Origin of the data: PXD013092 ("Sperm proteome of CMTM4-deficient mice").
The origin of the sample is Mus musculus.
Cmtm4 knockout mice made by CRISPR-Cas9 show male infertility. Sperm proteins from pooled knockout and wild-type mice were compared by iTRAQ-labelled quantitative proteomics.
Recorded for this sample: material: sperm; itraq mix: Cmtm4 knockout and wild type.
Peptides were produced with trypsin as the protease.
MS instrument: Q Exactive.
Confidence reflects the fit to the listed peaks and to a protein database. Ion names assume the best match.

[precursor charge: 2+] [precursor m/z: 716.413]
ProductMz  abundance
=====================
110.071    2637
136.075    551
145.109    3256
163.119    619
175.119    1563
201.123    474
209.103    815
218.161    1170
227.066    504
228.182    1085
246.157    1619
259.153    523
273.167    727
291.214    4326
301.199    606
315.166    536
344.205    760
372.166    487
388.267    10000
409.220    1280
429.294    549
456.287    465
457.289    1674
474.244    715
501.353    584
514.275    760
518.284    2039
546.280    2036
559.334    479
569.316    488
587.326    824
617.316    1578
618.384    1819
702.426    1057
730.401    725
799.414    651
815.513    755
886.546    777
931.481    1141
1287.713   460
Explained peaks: 291.214: y(1)+ | 388.267: y(2)+ | 501.353: y(3)+ | 702.426: y(5)+ | 815.513: y(6)+ | 886.546: y(7)+ | 246.157: b(1)+ | 409.220: b(2)+ | 546.280: b(3)+ | 617.316: b(4)+ | 730.401: b(5)+ | 931.481: b(7)+ | 799.414: b(6)-H2O+ | 514.275: b(8)-NH3++ | 218.161: a(1)+ | 518.284: a(3)+ | 201.123: LS internal | 209.103: HA internal | 315.166: LSN internal | 372.166: YHA internal | 110.071: imm H | 136.075: imm Y | 145.109: whole tag
Peptide: (+144.10)-TYHALSNLPK(+144.10)
Estimated confidence: 99%
Other possibilities: -
PTMs: an iTRAQ 4-plex tag on the N-terminus and an iTRAQ 4-plex tag on K10
Chemical formula: C60[13C]6H106N16[15N]2O17
Monoisotopic mass: 1430.8125 Da
Intensity explained: 74%
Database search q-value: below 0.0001
Protein match: 26S proteasome non-ATPase regulatory subunit 11 (Psmd11, Q8BG32)
Protein positions: 176-185
Protein's organism: Mus musculus
Stretches of unproven order: S6-N7